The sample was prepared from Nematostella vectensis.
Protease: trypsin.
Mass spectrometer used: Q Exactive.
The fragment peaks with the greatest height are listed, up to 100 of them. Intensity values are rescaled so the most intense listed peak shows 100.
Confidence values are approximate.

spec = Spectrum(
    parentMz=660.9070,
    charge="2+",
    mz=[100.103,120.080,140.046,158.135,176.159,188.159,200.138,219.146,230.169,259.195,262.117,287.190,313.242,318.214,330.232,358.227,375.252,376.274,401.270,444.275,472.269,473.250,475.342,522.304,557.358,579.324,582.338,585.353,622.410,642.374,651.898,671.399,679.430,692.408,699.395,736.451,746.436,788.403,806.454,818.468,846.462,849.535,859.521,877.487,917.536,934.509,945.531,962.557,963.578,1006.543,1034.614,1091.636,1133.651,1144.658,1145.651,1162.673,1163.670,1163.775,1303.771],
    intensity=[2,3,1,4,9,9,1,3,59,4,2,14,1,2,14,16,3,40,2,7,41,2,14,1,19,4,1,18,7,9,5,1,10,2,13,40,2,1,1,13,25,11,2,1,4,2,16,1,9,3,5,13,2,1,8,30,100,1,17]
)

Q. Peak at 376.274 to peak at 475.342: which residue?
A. The two peaks differ by 99.068; this matches valine (V), residue mass 99.068.

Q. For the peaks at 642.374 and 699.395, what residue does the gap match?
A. Taking the difference yields 57.021, in agreement with glycine (G), residue mass 57.021.

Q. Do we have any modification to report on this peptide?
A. Yes, it carries a TMT 6/10/11-plex tag on the N-terminus and a TMT 6/10/11-plex tag on K9.

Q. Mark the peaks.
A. imm(F) = 120.080, intact tag = 230.169, a1 = 259.195, int. GGF = 262.117, b1 = 287.190, a2 = 330.232, b2 = 358.227, y1 = 376.274, a3 = 444.275, b3 = 472.269, y2 = 475.342, a4 = 557.358, b4 = 585.353, y3 = 622.410, b5 = 642.374, prec-H2O^2+ = 651.898, a6 = 671.399, y4 = 679.430, b6 = 699.395, y5 = 736.451, a7 = 818.468, b7 = 846.462, y6 = 849.535, a8 = 917.536, b8 = 945.531, y7 = 963.578, y8 = 1034.614

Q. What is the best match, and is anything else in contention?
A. (tmt)-GANIGGFVK(tmt)
Estimated probability: 99%

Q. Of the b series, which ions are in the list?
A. b1, b2, b3, b4, b5, b6, b7 and b8.

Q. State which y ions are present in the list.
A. y1, y2, y3, y4, y5, y6, y7 and y8.

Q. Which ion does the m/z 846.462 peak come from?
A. Identity of m/z 846.462: b7 - the first 7 residues (GANIGGF), charge 1+.

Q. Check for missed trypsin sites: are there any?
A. Missed cleavages: none.